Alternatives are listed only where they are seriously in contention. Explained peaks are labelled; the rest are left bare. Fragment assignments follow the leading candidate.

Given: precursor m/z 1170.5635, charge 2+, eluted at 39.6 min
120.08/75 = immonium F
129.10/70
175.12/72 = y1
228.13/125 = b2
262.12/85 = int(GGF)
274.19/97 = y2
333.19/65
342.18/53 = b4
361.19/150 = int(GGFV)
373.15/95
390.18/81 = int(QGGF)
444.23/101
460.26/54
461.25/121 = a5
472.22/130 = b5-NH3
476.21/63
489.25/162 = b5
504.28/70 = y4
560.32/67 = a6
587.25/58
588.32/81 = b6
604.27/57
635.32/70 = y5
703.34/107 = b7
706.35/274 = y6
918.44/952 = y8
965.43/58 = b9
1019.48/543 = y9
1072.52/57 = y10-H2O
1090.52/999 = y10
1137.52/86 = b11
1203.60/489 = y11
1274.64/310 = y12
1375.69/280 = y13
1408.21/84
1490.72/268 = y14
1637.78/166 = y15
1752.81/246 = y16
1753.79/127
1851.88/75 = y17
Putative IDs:
1. VQGGFVDFDTAIATPDAMTEVR, probability 99%
Elemental formula: C102H158N26O35S
Mass error: +0.9 ppm
Precursor neutral mass: 2339.112 Da
Order not fixed by the main ion series: V1-Q2, P15-D16, T19-E20

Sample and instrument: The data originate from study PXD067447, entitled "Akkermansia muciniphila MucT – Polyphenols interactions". Sample origin: Akkermansia muciniphila ATCC BAA-835. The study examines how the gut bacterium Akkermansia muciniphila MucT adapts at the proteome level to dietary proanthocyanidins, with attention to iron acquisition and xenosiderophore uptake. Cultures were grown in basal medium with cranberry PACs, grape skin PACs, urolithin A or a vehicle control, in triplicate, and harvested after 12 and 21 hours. Sample details: strain: MucT (ATCC BAA-835); material: cells; medium: basal medium; treatment: vehicle control; time: 21 h. Peptides were generated by digestion with trypsin. The fragmentation method was HCD, and the measurements were made on Orbitrap Exploris 480.